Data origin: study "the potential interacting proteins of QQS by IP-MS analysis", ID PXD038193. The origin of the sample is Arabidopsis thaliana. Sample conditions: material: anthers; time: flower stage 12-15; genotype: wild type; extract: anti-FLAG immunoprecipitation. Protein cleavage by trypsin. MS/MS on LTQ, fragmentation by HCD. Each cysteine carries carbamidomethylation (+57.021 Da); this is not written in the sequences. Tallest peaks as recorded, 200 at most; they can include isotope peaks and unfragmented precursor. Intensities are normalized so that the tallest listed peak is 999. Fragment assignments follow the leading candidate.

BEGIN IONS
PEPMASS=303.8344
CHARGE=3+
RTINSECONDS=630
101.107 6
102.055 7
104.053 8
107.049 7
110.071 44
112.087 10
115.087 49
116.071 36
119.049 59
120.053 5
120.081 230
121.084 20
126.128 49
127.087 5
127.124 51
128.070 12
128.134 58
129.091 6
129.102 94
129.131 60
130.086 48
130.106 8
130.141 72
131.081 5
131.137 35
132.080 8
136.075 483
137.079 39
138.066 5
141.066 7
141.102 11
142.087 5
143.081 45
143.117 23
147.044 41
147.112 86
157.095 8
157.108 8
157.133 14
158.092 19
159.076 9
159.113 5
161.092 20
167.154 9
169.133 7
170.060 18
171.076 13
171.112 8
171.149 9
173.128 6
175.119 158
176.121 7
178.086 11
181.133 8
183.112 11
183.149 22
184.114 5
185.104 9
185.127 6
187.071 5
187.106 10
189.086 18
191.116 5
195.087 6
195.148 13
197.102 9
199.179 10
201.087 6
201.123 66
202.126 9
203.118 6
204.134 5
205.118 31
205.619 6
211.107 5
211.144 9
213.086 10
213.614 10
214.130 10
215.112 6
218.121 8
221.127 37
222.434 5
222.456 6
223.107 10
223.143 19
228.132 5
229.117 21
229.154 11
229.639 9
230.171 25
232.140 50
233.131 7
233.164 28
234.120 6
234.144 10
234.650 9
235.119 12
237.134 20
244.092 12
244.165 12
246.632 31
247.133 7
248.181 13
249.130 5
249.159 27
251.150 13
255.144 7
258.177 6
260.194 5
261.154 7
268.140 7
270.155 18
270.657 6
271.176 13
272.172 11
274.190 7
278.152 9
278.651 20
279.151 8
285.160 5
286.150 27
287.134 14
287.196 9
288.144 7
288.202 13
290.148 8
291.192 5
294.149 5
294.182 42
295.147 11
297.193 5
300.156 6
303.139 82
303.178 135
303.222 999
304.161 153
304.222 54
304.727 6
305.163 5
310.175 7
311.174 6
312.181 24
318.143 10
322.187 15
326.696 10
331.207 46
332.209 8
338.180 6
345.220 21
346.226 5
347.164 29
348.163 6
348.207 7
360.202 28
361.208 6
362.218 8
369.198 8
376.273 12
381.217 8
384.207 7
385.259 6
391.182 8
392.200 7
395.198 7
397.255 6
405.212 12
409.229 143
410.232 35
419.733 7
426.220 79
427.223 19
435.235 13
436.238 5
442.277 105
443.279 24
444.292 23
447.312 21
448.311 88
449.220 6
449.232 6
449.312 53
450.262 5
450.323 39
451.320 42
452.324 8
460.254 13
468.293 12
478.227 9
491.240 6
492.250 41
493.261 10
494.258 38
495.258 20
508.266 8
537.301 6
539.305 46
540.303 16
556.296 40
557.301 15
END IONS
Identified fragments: 175.119: y1+ +R, 232.140: y2+ +G, 369.198: y3+ +H, 185.104: y3++, 426.220: y4+ +G, 213.614: y4++, 539.305: y5+ +L, 270.155: y5++, 326.696: y6++ +L, 384.207: y7++ +D, 419.733: y8++ +A, 143.081: b2+ +AA, 157.108: y1-H2O+, 158.092: y1-NH3+, 214.130: y2-H2O+, 215.112: y2-NH3+, 115.087: a2+, 110.071: imm(H), 112.087: imm(R-NH3), 176.121: y1+ iso1, 270.657: y5++ iso1, 427.223: y4+ iso1, 540.303: y5+ iso1
Proposed peptide: AADLLGHGR
P(correct): 90%
Modifications: none
Theoretical neutral mass: 908.4828 Da
Error: -1.6 ppm
Cleavages seen: 8 of 8
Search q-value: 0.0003
Neutral mass: 908.481 Da
Order not shown by the fragments: none